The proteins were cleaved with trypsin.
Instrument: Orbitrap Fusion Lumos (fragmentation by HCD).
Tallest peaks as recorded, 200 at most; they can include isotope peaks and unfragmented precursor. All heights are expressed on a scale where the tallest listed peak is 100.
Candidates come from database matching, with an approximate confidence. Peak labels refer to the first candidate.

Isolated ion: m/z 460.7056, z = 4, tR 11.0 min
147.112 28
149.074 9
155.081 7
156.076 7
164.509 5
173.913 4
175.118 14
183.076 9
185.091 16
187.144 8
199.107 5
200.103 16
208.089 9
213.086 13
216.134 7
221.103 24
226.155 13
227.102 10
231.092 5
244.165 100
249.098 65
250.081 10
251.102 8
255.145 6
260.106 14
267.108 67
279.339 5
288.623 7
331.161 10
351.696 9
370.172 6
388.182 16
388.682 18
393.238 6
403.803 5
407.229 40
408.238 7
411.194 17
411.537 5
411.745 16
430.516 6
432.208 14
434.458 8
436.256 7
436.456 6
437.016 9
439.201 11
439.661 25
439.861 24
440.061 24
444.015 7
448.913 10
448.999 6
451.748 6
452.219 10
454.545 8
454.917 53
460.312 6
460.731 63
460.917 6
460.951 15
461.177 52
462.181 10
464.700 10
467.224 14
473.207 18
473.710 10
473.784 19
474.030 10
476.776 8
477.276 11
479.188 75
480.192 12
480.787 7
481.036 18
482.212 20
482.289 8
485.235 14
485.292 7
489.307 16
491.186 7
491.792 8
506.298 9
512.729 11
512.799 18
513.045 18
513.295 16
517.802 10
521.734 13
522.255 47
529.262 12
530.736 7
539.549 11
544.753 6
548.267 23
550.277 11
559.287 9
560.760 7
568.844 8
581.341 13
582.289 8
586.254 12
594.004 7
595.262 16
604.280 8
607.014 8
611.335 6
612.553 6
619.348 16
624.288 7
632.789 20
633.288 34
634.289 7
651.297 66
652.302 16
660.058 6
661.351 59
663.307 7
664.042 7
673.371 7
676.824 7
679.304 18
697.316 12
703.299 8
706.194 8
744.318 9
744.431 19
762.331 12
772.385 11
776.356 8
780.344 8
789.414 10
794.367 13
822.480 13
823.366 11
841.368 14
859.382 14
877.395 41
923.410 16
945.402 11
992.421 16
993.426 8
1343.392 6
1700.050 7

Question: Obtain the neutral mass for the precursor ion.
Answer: Subtract 1.00728 from the m/z and multiply the result by 4: 1838.793 Da.

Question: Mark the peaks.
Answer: 147.112 -> y1 | 155.081 -> int PG | 185.091 -> int PD-CO | 199.107 -> int PE-CO | 213.086 -> int PD | 216.134 -> int SK | 226.155 -> y2-H2O | 227.102 -> int PE | 231.092 -> b4-H2O²⁺ | 244.165 -> y2 | 249.098 -> b2-H2O | 267.108 -> b2 | 288.623 -> b5²⁺ | 331.161 -> int SKD | 388.182 -> int GSKD | 407.229 -> y3 | 439.201 -> y7²⁺ | 454.545 -> y12³⁺ | 473.207 -> b9-H2O²⁺ | 473.710 -> b9-H2O²⁺+i | 479.188 -> b4 | 480.192 -> b4+i | 482.212 -> b9²⁺ | 485.235 -> int PGSKD | 521.734 -> b10-H2O²⁺ | 522.255 -> y4 | 530.736 -> b10²⁺ | 560.760 -> y9²⁺ | 582.289 -> int PDPGSK | 586.254 -> b11-H2O²⁺ | 595.262 -> b11²⁺ | 604.280 -> y10²⁺ | 632.789 -> y11²⁺ | 633.288 -> y5-H2O | 634.289 -> y5-H2O+i | 651.297 -> y5 | 652.302 -> y5+i | 762.331 -> y6-H2O | 780.344 -> y6 | 859.382 -> y7-H2O | 877.395 -> y7 | 945.402 -> b9-H2O | 992.421 -> y8 | 993.426 -> y8+i

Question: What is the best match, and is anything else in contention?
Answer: {"EHPDPGSKDPEEDYPK": "99%"}